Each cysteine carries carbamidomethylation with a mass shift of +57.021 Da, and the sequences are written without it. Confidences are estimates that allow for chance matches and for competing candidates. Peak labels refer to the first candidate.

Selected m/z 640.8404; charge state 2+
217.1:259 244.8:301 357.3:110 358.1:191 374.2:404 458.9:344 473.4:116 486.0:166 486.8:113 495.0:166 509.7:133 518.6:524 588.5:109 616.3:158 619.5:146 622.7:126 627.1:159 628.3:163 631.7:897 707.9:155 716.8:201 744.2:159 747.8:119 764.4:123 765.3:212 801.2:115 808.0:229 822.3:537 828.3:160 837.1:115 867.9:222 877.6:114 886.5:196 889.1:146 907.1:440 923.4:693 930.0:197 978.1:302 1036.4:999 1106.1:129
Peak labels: y(3) = 374.2; y(6) = 765.3; y(7) = 822.3; y(8) = 923.4; y(9) = 1036.4; y(9)++ = 518.6; b(2) = 244.8; b(3) = 358.1; b(4) = 458.9; b(6)-H2O = 627.1; a(2) = 217.1; precursor-H2O++ = 631.7
Possible peptides:
1. MILTGEYVAQR, confident, 99%
Modified residues: none
Precursor mass error: +5.3 ppm
Intensity explained: 54%
Bond coverage: 5 of 10
Source protein: Oligopeptide transport system substrate-binding protein (C8U37_10833, A0A2T5IKW5)
Protein positions: 277-287
Taxon: Trichococcus patagoniensis
Precursor neutral mass: 1279.666 Da

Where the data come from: Sample origin: Trichococcus patagoniensis. The sample: strain: DSM 18806T; material: cells; treatment: growth at 0 °C; extract: French press lysate, in-gel tryptic digest; fraction: gel slice b. The peptides come from proteins digested with trypsin. How were the spectra acquired? On LTQ Orbitrap, using CID. Fragment m/z values are accurate only to about 0.5.